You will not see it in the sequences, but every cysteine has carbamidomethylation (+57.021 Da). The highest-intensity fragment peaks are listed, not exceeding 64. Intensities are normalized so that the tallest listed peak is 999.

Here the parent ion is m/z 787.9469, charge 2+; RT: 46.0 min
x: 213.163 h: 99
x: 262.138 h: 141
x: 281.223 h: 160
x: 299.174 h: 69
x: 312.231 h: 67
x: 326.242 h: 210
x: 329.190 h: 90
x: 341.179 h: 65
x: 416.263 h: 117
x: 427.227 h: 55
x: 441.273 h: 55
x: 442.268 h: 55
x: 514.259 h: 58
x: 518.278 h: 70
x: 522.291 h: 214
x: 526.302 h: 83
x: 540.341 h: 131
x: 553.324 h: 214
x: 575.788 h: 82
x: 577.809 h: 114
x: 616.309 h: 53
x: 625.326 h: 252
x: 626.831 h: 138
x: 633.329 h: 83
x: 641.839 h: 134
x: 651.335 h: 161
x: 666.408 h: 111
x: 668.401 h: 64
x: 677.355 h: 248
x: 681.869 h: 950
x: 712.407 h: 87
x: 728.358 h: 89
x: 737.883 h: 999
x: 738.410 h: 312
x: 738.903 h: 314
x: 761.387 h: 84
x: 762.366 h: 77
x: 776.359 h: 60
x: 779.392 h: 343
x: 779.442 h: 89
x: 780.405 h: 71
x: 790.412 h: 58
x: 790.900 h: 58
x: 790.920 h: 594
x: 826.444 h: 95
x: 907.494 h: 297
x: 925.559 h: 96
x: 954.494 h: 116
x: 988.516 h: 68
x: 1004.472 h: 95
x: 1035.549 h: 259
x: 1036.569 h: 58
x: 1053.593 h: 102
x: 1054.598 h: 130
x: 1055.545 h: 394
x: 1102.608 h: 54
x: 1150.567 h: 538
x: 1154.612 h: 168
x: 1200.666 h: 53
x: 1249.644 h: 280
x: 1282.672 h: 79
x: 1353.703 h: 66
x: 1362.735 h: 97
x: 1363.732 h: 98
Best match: VILVDQKQEFLDK
ID confidence: 0.99
Modified residues: none
Molecular formula: C72H119N17O22
Monoisotopic mass: 1573.8716 Da
Precursor mass error: +4.9 ppm
Share of listed intensity explained: 50%
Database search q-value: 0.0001
Observed mass: 1573.879 Da
Stretches of unproven order: D12-K13
Identified fragments: 213.16 is b2, 262.14 is y2, 326.24 is b3, 441.27 is internal ILVD, 514.26 is internal QKQE, 518.28 is y8²⁺, 522.29 is y4, 540.34 is b5, 575.79 is y9²⁺, 625.33 is y10²⁺, 633.33 is y5-H2O, 651.34 is y5, 668.40 is b6, 681.87 is y11²⁺, 738.41 is y12²⁺, 761.39 is y6-H2O, 762.37 is y6-NH3, 779.39 is y6, 779.44 is precursor-NH3²⁺, 907.49 is y7, 1035.55 is y8, 1036.57 is b9-NH3, 1053.59 is b9, 1054.60 is b9 13C, 1150.57 is y9, 1200.67 is b10, 1249.64 is y10, 1362.74 is y11, 1363.73 is y11 13C

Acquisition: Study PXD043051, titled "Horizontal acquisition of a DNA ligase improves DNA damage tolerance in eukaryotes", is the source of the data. The analysed material came from Adineta vaga. Sample details: material: whole animal soluble protein extract. The proteins underwent trypsin digestion. Acquisition was done on timsTOF Pro.